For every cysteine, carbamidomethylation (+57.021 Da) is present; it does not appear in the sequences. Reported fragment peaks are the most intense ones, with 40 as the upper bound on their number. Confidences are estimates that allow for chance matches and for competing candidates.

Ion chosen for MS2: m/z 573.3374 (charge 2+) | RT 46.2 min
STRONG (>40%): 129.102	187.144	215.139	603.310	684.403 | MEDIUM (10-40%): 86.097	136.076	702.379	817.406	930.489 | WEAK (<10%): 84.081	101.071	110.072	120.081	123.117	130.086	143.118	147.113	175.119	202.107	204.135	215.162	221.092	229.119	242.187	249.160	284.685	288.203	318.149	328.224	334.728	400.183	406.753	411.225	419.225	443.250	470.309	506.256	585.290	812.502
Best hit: YGLKPLGELR, confident
Modifications: none | Molecular formula: C53H88N14O14 | Share of listed intensity explained: 24% | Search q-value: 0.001 | Taxon: Ectocarpus siliculosus | Residues the ladder does not order: Y1-G2, P5-E8
Labelled peaks:
y1 175.12
y2 288.20
y6 684.40
y7 812.50
y7++ 406.75
b2 221.09
imm K-NH3 84.08
imm L/I 86.10
imm Y 136.08
Probable co-eluting peptide: TLLDVPSSQGK/2 at m/z 572.81, with y1 147.11, y2 204.14, b2 215.14, b3 328.22, y4 419.23, b4 443.25, y5 506.26, y6 603.31, y7 702.38, y8 817.41, y9 930.49

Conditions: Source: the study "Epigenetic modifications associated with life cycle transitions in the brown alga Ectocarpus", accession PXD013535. Sample: Ectocarpus siliculosus. Recorded for this sample: strain: Ec32; material: histones from isolated nuclei; extract: acid-extracted histones, SDS-PAGE gel band, protease digest. Protease for the digest: trypsin. Fragmentation was carried out by HCD, with Q Exactive HF-X as the instrument.